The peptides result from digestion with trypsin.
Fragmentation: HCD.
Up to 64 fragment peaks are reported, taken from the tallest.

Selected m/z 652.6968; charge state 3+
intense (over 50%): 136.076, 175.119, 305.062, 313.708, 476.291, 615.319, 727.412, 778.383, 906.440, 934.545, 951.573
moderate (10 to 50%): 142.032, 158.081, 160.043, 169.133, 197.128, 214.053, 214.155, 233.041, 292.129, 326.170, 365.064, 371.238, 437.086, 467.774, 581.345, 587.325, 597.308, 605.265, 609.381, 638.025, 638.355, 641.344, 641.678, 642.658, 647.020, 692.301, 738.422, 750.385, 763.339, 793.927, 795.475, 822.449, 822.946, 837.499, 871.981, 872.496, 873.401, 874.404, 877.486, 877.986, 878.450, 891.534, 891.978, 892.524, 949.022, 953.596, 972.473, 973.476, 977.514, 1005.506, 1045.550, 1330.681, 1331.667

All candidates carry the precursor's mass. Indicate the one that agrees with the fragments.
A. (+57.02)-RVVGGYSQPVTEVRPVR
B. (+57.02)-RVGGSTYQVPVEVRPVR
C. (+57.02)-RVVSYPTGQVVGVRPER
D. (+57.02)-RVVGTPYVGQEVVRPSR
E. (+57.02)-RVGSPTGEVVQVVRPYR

Which one? B, (+57.02)-RVGGSTYQVPVEVRPVR. b and y ions matched to peaks: 6 for A, 13 for B, 4 for C, 3 for D and 4 for E.

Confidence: 85%
Explained peaks: 136.076: immonium Y, 169.133: int(VP-CO), 175.119: y1, 197.128: int(VP), 292.129: int(YQ), 313.708: y5(2+), 326.170: int(PVE), 371.238: y3, 467.774: y8-NH3(2+), 476.291: y8(2+), 581.345: y10-NH3(2+), 587.325: a6, 597.308: b6-H2O, 609.381: y5-NH3, 615.319: b6, 647.020: precursor-NH3(3+), 738.422: y6-NH3, 750.385: a7, 778.383: b7, 793.927: y14(2+), 822.449: y15(2+), 822.946: y15(2+)+i, 837.499: y7-NH3, 871.981: y16(2+), 878.450: a8, 906.440: b8, 934.545: y8-NH3, 951.573: y8, 977.514: a9, 1005.506: b9, 1330.681: b12